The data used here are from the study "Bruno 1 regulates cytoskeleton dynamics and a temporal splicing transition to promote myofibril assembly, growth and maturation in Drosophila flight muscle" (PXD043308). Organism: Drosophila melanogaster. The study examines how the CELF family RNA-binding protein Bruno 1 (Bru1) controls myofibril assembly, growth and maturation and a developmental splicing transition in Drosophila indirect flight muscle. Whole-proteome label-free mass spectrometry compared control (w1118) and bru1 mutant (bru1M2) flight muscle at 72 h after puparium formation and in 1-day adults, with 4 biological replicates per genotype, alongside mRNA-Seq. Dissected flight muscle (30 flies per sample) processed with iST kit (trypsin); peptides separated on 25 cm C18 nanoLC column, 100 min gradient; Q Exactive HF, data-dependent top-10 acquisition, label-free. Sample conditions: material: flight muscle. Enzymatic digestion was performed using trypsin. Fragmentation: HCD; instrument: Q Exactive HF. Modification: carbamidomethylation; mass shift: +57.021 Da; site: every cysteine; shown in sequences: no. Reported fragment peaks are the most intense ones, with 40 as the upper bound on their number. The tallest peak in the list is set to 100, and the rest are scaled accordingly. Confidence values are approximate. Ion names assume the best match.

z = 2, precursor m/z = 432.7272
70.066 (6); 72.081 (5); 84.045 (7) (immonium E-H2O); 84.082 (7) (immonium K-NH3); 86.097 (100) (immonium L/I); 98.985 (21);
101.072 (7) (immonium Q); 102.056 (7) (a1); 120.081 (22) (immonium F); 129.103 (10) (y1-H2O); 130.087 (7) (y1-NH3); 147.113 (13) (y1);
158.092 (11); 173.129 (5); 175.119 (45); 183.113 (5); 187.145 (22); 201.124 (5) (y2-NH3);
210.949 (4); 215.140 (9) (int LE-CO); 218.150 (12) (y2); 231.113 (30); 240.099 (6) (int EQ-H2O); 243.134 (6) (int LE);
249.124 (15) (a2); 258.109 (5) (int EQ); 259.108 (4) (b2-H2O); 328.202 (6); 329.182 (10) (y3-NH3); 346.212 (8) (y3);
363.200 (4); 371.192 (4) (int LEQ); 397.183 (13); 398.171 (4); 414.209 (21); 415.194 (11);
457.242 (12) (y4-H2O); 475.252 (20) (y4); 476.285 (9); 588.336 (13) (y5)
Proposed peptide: EFLEQAK [firm, 99%]
Formula: C39H61N9O13 | Calculated mass: 863.4389 Da | Precursor mass error: +1.1 ppm | Bond coverage: 5 of 6 | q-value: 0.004 | Source protein: cAMP-dependent protein kinase catalytic subunit 1 (Pka-C1, P12370) | Stretches of unproven order: E1-F2